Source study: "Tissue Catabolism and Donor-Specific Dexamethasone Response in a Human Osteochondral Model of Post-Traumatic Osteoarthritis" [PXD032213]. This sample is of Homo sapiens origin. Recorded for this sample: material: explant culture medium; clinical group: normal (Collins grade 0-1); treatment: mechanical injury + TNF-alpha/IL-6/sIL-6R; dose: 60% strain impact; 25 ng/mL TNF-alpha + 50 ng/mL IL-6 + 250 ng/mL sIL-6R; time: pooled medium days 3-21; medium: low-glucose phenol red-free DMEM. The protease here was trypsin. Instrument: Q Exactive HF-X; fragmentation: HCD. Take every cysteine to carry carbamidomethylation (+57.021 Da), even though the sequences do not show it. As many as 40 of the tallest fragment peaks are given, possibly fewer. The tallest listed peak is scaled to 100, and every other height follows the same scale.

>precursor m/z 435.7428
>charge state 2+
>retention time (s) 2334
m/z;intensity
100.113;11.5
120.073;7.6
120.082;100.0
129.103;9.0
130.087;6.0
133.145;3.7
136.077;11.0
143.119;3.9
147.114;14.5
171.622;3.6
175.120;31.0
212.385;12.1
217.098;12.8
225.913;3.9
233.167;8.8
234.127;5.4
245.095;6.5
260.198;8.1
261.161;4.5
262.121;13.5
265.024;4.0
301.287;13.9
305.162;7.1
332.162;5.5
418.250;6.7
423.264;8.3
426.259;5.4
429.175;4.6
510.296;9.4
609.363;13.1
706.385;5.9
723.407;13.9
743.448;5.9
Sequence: FNVSYLK (prob. 99%)
Formula: C42H63N9O11 | Cleavages seen: 6 of 6 | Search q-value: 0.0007 | Residues the ladder does not order: none
Identified fragments: 147.11: y1+ +K, 260.20: y2+ +L, 423.26: y3+ +Y, 510.30: y4+ +S, 609.36: y5+ +V, 723.41: y6+ +N, 262.12: b2+ +FN, 129.10: y1-H2O+, 130.09: y1-NH3+, 706.39: y6-NH3+, 245.10: b2-NH3+, 234.13: a2+, 120.08: immonium F, 136.08: immonium Y